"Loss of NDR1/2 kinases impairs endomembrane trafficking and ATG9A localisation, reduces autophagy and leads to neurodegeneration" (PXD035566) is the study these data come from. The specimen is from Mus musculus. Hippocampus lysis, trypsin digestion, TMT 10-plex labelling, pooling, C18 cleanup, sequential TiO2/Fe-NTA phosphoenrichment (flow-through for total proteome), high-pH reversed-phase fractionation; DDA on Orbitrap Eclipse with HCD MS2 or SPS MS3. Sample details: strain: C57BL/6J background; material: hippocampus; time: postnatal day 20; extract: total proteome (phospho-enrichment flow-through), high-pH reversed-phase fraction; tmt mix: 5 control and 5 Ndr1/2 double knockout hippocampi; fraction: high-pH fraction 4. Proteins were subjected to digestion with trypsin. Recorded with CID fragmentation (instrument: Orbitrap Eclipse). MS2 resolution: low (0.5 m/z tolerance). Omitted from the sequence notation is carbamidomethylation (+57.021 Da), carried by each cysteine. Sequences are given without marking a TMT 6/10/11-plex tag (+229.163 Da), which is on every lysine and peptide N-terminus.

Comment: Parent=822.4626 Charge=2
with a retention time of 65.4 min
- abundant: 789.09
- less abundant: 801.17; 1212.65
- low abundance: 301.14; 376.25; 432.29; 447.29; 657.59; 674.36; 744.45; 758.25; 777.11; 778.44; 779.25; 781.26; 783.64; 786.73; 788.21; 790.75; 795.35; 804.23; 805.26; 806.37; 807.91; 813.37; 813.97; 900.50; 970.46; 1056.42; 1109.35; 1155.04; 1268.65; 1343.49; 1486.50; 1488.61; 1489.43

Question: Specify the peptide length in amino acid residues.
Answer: Residue count: 11.

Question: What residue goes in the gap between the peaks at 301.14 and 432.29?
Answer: With a residue mass of 131.04, methionine (M) matches the gap of 131.15.

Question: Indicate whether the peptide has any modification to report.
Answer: No reportable modification.

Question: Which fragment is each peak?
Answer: 301.14 is b1 | 376.25 is y1 | 432.29 is b2 | 447.29 is y2 | 744.45 is b5 | 900.50 is y6 | 1212.65 is y9 | 1268.65 is b10

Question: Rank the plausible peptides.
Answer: AMPQSPENIAK
Reliability: secure
Other contenders: -

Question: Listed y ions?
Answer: y1, y2, y6 and y9.

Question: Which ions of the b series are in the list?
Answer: b1, b2, b5 and b10.

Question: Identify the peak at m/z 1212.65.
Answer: The m/z 1212.65 peak is y9, meaning the last 9 residues (PQSPENIAK), charge 1+.